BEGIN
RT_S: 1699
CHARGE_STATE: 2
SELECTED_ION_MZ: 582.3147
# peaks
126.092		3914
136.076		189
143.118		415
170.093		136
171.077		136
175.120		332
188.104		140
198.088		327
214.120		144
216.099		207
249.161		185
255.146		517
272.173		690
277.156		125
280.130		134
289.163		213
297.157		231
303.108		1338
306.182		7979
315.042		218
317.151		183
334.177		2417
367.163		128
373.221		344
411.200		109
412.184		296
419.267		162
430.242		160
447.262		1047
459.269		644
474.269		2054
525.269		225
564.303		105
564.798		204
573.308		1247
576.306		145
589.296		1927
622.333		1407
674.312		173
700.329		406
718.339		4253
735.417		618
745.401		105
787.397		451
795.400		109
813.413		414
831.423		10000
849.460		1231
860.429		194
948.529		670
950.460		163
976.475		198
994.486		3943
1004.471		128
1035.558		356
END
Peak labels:
ion	m/z
y1 +R	175.120
y2 +N	289.163
y3 +K[Acetyl]	459.269
y4 +Y	622.333
y5 +L	735.417
y6 +N	849.460
y7 +V	948.529
y8 +S	1035.558
b2 +QS	216.099
b2-H2O	198.088
b3-H2O	297.157
b4-H2O	411.200
b4-NH3	412.184
b5-NH3	525.269
a2	188.104
prec-H2O++	573.308
Imm-K(ac)-NH3	126.092
Imm-Y	136.076
Imm-K(ac)	143.118
Sequences that fit: {"QSVNLYK[Acetyl]NR": "99%"}
Mods: acetylation on K7 | Molecular formula: C50H82N16O16 | Backbone bonds with an ion: 8 of 8 | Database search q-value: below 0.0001 | Species: Saccharomyces cerevisiae | Precursor neutral mass: 1162.615 Da

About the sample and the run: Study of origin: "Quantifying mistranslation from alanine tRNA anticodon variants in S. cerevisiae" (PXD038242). Sample: Saccharomyces cerevisiae. Sample conditions: material: cells; medium: medium lacking leucine and uracil. Proteins were proteolysed with trypsin. The fragmentation method was HCD, and the measurements were made on Orbitrap Eclipse.